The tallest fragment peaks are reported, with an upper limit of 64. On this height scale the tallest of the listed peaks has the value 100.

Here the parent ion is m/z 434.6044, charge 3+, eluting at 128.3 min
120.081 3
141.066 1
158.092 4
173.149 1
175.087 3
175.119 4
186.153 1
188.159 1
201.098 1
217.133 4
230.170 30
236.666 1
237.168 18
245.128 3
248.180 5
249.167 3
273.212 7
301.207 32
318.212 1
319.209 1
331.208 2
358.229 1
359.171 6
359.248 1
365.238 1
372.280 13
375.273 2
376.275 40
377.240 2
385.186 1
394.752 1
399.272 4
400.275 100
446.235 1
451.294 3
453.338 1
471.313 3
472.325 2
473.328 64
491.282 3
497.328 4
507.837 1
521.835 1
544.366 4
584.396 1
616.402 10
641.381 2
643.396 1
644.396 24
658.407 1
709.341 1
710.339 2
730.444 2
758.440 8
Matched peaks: 120.081 (imm F) | 217.133 (int(PF-28)) | 230.170 (whole tag) | 237.168 (y2(2+)) | 245.128 (int(PF)) | 273.212 (a1) | 301.207 (b1) | 359.171 (int(PFN)) | 359.248 (y1-17) | 372.280 (a2) | 376.275 (y1) | 400.275 (b2) | 473.328 (y2) | 497.328 (b3) | 544.366 (y3) | 616.402 (a4) | 641.381 (y4-17) | 644.396 (b4) | 658.407 (y4) | 730.444 (a5) | 758.440 (b5)
Proposed peptide: [TMT6plex]-AVPFNAPK[TMT6plex]
Posterior probability: 0.99
Molecular formula: C56[13C]8H102N12[15N]2O14; Share of listed intensity explained: 86%; Bond coverage: 7 of 7; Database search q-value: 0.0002

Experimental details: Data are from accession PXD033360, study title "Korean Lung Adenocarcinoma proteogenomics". Biological source: Homo sapiens. Proteins were subjected to digestion with trypsin. Mass spectrometer Q Exactive, fragmentation HCD.